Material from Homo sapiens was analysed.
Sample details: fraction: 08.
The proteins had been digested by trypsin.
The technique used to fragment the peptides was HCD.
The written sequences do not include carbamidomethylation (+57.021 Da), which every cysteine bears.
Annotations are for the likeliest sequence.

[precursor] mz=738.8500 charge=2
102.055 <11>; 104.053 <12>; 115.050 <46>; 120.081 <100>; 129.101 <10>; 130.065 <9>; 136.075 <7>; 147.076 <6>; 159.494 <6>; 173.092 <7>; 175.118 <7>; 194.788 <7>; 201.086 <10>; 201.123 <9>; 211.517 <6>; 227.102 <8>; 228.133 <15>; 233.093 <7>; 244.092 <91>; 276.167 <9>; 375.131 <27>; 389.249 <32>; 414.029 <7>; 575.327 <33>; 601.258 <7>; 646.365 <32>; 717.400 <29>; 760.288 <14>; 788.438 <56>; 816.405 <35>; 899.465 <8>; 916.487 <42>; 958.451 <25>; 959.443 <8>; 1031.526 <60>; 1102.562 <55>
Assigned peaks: 175.12: y1 +R, 276.17: y2 +T, 389.25: y3 +L, 575.33: y4 +W, 646.37: y5 +A, 717.40: y6 +A, 788.44: y7 +A, 916.49: y8 +Q, 1031.53: y9 +D, 1102.56: y10 +A, 115.05: b1 +[+43.0058]-A, 244.09: b2 +E, 375.13: b3 +M, 760.29: b7, 899.47: y8-17, 102.06: Imm-E, 104.05: Imm-M
Candidates, best first:
#1 [+43.0058]-AEMADQAAAWLTR (99%)
PTMs: carbamylation on the N-terminus
Elemental formula: C62H97N19O21S
Theoretical neutral mass: 1475.6827 Da
Bonds covered: 12 of 12
Protein match: Complement C4-B (C4B, P0C0L5)
Order not fixed by the main ion series: none